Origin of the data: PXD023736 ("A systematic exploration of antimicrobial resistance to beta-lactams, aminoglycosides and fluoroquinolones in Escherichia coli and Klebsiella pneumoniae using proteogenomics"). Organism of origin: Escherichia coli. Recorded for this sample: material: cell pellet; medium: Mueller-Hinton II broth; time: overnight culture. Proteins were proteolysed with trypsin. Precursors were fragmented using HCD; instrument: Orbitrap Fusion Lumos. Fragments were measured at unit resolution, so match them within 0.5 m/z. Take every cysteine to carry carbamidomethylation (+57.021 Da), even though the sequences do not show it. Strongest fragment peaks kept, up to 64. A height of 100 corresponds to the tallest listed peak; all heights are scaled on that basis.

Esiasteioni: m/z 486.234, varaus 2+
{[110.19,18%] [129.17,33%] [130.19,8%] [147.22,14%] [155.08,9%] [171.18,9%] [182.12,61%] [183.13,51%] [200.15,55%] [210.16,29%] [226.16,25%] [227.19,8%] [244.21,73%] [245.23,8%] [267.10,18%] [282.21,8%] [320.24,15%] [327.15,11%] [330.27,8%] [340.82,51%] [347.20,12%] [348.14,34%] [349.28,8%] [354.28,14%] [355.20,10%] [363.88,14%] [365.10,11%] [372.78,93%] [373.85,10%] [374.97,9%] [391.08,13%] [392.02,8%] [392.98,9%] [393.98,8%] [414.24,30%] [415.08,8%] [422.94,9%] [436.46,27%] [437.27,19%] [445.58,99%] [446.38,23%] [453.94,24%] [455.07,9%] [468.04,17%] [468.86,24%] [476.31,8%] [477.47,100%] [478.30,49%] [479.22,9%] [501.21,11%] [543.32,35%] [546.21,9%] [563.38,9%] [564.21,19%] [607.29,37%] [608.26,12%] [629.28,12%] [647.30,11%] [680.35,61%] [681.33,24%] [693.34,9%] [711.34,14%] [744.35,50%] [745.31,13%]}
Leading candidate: QVHESM[+15.9949]PK
Chance of being right: 0.99
PTMs: oxidation on M6
Molecular formula: C40H66N12O14S
Theoretical neutral mass: 970.4542 Da
Intensity explained: 47%
Bond coverage: 6 of 7
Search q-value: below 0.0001
Protein match: Ubiquinone biosynthesis accessory factor UbiK (ubiK, Q46868)
Organism: Escherichia coli
Observed mass: 970.453 Da
Stretches of unproven order: Q1-V2
Ions assigned:
{[110.19,18%](Imm-H) [129.17,33%](y1-H2O) [130.19,8%](unassigned) [147.22,14%](y1) [155.08,9%](unassigned) [171.18,9%](unassigned) [182.12,61%](unassigned) [183.13,51%](unassigned) [200.15,55%](a2) [210.16,29%](b2-H2O) [226.16,25%](y2-H2O) [227.19,8%](unassigned) [244.21,73%](y2) [245.23,8%](unassigned) [267.10,18%](unassigned) [282.21,8%](unassigned) [320.24,15%](unassigned) [327.15,11%](unassigned) [330.27,8%](unassigned) [340.82,51%](unassigned) [347.20,12%](b3-H2O) [348.14,34%](b3-NH3) [349.28,8%](unassigned) [354.28,14%](unassigned) [355.20,10%](unassigned) [363.88,14%](unassigned) [365.10,11%](unassigned) [372.78,93%](y6(2+)) [373.85,10%](unassigned) [374.97,9%](unassigned) [391.08,13%](y3) [392.02,8%](unassigned) [392.98,9%](unassigned) [393.98,8%](unassigned) [414.24,30%](unassigned) [415.08,8%](unassigned) [422.94,9%](unassigned) [436.46,27%](unassigned) [437.27,19%](unassigned) [445.58,99%](unassigned) [446.38,23%](unassigned) [453.94,24%](unassigned) [455.07,9%](unassigned) [468.04,17%](unassigned) [468.86,24%](unassigned) [476.31,8%](b4-H2O) [477.47,100%](prec-H2O(2+)) [478.30,49%](y4) [479.22,9%](y4 isotope) [501.21,11%](unassigned) [543.32,35%](unassigned) [546.21,9%](unassigned) [563.38,9%](b5-H2O) [564.21,19%](b5-NH3) [607.29,37%](y5) [608.26,12%](y5 isotope) [629.28,12%](unassigned) [647.30,11%](unassigned) [680.35,61%](unassigned) [681.33,24%](unassigned) [693.34,9%](unassigned) [711.34,14%](b6-NH3) [744.35,50%](y6) [745.31,13%](y6 isotope)}